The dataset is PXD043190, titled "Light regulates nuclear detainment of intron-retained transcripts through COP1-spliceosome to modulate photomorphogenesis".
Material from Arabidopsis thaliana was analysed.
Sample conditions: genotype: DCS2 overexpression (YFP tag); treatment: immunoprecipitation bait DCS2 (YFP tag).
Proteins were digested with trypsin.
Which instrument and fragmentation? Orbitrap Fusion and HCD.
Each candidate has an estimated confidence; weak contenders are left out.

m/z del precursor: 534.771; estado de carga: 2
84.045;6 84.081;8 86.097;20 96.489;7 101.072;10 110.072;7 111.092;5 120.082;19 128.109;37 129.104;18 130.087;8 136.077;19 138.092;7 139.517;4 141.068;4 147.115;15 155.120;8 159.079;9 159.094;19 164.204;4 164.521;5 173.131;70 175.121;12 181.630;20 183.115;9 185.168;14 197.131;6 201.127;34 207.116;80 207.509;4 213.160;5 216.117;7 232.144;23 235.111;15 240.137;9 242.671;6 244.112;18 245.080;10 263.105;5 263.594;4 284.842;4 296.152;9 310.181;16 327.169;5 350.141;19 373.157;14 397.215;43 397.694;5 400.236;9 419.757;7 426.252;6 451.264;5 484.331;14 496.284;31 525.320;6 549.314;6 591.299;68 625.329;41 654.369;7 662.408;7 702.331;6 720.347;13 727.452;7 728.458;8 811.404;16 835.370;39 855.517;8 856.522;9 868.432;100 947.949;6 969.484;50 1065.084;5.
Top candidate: VTGWEVSYK (almost certain)
Mods: none
Molecular formula: C50H73N11O15
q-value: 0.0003
Assigned peaks: immonium E-H2O = 84.045, immonium K-NH3 = 84.081, y1-H2O = 129.104, y1-NH3 = 130.087, immonium Y = 136.077, int(TG-H2O) = 141.068, y1 = 147.115, int(TG) = 159.079, immonium W = 159.094, a2 = 173.131, b2-H2O = 183.115, b2 = 201.127, int(GW-CO) = 216.117, b3-H2O = 240.137, int(GW) = 244.112, y2 = 310.181, int(GWE) = 373.157, y3 = 397.215, y6-NH3++ = 397.694, y4 = 496.284, y5 = 625.329, y6 = 811.404, y7 = 868.432, y8 = 969.484